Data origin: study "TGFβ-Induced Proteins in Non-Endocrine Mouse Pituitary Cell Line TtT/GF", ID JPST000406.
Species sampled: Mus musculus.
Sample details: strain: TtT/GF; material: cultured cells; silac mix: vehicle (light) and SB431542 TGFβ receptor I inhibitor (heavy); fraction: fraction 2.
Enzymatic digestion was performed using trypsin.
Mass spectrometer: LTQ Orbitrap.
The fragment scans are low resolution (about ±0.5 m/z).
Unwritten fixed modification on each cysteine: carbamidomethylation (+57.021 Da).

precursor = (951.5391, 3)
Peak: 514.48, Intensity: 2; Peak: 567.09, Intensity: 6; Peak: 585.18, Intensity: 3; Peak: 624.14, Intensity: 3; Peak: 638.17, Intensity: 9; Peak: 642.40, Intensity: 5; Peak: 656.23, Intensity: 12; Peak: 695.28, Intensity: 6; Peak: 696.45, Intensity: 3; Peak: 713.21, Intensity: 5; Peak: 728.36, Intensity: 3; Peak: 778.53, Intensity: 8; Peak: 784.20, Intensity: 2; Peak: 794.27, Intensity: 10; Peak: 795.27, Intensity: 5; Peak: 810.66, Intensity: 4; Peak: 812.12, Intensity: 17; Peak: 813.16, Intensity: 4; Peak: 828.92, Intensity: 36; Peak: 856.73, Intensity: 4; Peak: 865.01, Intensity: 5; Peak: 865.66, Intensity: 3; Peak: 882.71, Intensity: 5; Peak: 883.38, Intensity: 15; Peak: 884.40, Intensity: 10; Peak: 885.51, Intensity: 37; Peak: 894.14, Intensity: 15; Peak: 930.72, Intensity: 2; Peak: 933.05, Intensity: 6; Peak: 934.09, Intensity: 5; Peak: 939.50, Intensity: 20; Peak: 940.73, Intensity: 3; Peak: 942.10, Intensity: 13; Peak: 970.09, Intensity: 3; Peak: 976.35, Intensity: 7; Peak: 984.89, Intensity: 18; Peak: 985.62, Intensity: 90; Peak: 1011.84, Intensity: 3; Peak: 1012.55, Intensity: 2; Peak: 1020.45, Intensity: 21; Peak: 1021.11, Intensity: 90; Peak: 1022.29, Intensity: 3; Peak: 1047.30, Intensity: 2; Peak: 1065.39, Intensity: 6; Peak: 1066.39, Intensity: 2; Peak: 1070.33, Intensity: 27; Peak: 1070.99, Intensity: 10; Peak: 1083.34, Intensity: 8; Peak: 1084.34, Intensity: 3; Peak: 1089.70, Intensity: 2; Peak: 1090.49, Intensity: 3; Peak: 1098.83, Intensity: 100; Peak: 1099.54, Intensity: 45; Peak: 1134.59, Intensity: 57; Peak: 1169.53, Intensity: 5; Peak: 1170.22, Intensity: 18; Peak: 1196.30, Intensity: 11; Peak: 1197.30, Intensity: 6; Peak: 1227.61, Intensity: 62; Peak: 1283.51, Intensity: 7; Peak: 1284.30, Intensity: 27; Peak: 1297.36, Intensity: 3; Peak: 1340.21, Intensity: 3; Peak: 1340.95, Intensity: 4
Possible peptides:
1. TALLDAAGVASLLTTAEAVVTEIPK[Label:13C(6)]EEK[Label:13C(6)] (prob. 99%)
Modifications: a heavy SILAC label on K25 and a heavy SILAC label on K28
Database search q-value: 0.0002
From protein: 60 kDa heat shock protein, mitochondrial (Hspd1, P63038)
Residues: 527-554
Order not shown by the fragments: T1-A2, T15-T21, E22-I23, P24-K28
Explained peaks:
- b6, 585.18
- b7-H2O, 638.17
- y5, 642.40
- b7, 656.23
- b8-H2O, 695.28
- b8-H2O 13C, 696.45
- b8, 713.21
- y14²⁺, 778.53
- b9-H2O, 794.27
- b9-H2O 13C, 795.27
- b9, 812.12
- b9 13C, 813.16
- y15²⁺, 828.92
- b10, 883.38
- y16²⁺, 885.51
- y26³⁺, 894.14
- y17²⁺, 942.10
- b21²⁺, 984.89
- y18²⁺ or y8, 985.62
- y19²⁺, 1021.11
- b12-H2O, 1065.39
- b12-H2O 13C, 1066.39
- y20²⁺, 1070.33
- b12, 1083.34
- b12 13C, 1084.34
- y21²⁺, 1098.83
- y22²⁺, 1134.59
- y23²⁺, 1170.22
- y24²⁺, 1227.61
- y25²⁺, 1284.30
- y26²⁺, 1340.95